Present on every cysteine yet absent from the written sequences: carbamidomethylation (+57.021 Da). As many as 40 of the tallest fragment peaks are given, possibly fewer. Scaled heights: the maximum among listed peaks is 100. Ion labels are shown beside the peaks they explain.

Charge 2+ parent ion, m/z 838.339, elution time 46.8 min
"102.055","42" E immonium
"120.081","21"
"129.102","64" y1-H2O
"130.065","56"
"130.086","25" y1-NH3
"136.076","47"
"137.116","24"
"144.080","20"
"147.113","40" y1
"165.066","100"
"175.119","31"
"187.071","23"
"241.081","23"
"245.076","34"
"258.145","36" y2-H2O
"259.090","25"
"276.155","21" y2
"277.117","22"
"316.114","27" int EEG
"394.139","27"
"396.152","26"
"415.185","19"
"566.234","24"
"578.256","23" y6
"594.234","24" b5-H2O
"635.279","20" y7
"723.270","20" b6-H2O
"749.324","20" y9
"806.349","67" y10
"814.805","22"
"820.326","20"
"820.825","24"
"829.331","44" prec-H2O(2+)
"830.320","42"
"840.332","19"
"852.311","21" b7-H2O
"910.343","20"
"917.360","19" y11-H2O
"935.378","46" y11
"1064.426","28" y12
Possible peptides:
#1 [+42.0106]-PGDNWEEGGGGGGGMEK: 0.99
Modifications: acetylation on the N-terminus
Chemical formula: C68H98N20O28S
Theoretical neutral mass: 1674.6580 Da
Bonds covered: 8 of 16
Taxon: Homo sapiens

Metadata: Sample organism: Homo sapiens. Experimental condition: material: breast tumour tissue (FFPE) spiked with super-SILAC mix. Ions fragmented via HCD.